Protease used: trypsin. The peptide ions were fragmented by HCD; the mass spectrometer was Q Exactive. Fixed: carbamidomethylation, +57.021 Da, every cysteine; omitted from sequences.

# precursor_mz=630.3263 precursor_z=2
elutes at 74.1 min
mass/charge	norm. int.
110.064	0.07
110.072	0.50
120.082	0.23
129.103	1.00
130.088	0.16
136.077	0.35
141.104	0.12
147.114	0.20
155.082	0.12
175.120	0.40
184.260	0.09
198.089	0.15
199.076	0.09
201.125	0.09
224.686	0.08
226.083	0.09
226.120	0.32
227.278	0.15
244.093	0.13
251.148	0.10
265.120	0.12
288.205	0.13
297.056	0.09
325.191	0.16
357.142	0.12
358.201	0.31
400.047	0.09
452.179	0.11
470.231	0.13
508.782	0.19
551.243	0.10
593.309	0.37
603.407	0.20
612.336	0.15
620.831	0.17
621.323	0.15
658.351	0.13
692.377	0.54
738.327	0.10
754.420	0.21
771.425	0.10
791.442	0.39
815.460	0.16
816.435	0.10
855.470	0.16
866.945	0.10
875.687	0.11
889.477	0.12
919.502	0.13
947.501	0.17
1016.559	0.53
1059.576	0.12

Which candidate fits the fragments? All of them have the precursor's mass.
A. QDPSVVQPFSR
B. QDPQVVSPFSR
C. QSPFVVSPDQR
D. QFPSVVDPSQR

B

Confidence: 99%
Ion assignments:
ion	m/z
immonium F	120.082
y1	175.120
b2-H2O	226.083
b2	244.093
internal PQV	325.191
b4-NH3	452.179
y9^2	508.782
b5-NH3	551.243
y5	593.309
precursor-H2O^2	621.323
y6	692.377
y7	791.442
y8	919.502
y9	1016.559